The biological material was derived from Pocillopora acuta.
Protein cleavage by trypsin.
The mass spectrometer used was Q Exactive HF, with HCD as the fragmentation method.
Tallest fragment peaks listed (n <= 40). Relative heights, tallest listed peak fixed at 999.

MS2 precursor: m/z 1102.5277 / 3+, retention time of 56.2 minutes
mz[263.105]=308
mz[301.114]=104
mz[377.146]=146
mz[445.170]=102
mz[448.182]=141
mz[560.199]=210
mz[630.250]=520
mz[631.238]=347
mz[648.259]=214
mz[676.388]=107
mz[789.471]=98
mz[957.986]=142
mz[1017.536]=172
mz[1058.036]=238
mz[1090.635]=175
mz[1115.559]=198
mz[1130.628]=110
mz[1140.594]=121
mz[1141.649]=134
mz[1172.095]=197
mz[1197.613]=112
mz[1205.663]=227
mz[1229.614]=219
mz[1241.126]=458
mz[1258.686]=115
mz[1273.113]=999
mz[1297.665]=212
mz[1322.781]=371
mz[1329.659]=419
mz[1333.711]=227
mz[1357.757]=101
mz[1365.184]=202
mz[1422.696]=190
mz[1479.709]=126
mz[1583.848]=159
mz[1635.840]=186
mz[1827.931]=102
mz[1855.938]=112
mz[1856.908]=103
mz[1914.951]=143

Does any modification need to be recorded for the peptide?
Yes, as follows: oxidation on M25.

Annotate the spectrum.
676.388  y5
789.471  y6 +I
1090.635  y9 +STL
1205.663  y10 +D
1583.848  y13 +SYK
1827.931  y15 +ED
1914.951  y16 +S
957.986  y16 2+
1058.036  y18 2+ +SL
1115.559  y19 2+ +D
1172.095  y20 2+ +L
1229.614  y21 2+ +D
1273.113  y22 2+ +S
1329.659  y23 2+ +I
1365.184  y24 2+ +A
1479.709  y26 2+ +DN
648.259  b6
1197.613  y21-CH4SO 2+
1241.126  y22-CH4SO 2+
1297.665  y23-CH4SO 2+
445.170  b4-H2O
560.199  b5-NH3
630.250  b6-H2O
631.238  b6-NH3
263.105  internal FD
301.114  internal DNA
377.146  internal FDN
448.182  internal AFDN

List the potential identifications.
EAFDNAISDLDSLSEDSYKDSTLIM[Oxidation]QLLR [99%]